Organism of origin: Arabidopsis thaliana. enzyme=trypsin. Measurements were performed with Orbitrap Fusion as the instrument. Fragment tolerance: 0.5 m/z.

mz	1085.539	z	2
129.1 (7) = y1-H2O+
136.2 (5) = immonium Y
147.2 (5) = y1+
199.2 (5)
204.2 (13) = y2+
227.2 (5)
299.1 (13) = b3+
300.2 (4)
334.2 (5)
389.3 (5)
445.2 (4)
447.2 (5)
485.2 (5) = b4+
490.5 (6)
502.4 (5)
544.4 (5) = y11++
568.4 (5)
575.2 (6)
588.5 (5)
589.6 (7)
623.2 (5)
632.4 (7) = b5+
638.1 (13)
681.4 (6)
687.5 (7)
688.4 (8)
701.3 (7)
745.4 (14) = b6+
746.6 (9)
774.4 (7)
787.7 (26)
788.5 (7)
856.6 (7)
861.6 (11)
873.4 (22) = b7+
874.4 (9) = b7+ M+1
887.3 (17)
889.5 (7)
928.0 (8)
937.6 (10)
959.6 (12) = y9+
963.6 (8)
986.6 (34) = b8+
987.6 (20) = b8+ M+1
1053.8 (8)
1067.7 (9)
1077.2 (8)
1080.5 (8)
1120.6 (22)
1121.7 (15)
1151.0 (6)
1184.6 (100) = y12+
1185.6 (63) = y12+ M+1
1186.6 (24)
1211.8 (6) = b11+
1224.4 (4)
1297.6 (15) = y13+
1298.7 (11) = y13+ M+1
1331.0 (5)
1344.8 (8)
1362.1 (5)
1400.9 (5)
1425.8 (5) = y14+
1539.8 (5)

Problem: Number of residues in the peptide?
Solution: Residue count: 20.

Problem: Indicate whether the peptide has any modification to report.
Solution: Yes, oxidation on M5 and oxidation on M15.

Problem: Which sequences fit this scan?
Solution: VAQWM[Oxidation]LQIPGATSYM[Oxidation]GSIGK [high, 99%]

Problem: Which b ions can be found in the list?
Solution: b3, b4, b5, b6, b7, b8 and b11.